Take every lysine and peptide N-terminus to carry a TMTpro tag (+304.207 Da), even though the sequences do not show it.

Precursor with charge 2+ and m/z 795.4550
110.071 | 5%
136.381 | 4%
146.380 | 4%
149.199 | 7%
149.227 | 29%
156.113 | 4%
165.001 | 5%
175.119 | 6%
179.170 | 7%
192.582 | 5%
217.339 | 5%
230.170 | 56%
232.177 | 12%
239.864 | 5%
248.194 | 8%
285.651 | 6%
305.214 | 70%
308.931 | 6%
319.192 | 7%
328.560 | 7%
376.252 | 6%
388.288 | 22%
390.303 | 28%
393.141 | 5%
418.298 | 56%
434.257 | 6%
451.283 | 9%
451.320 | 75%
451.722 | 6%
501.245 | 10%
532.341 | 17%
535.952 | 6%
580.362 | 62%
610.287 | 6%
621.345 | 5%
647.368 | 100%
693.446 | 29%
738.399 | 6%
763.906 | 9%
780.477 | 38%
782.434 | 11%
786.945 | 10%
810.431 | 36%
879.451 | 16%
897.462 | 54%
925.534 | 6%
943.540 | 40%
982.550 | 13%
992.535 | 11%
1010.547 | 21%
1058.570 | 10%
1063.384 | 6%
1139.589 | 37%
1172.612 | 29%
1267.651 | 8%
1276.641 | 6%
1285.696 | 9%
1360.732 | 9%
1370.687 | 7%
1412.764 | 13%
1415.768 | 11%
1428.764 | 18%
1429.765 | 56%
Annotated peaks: 451.32: y1 +K | 580.36: y2 +E | 693.45: y3 +I | 780.48: y4 +S | 943.54: y5 +Y | 1058.57: y6 +D | 1172.61: y7 +N | 418.30: b1 +L | 532.34: b2 +N | 647.37: b3 +D | 810.43: b4 +Y | 897.46: b5 +S | 1010.55: b6 +I | 1139.59: b7 +E | 925.53: y5-H2O | 879.45: b5-H2O | 992.54: b6-H2O | 390.30: a1 | 782.43: a4 | 982.55: a6 | 786.95: p-NH3^2+ | 393.14: internal NDY | 305.21: tag ion
Rank 1: LNDYSIEK
ID confidence: high, 99%
Modifications: only the fixed ones; Molecular formula: C59[13C]14H118N12[15N]4O22; Precursor mass error: -0.2 ppm; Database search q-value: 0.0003; From protein: Titin (Ttn, A2ASS6); Position in protein: 8762-8769; Measured neutral mass: 1588.895 Da

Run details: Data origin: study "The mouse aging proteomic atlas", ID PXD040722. Species of origin: Mus musculus. Proteins were subjected to digestion with trypsin. Instrument for these spectra: Orbitrap Fusion Lumos.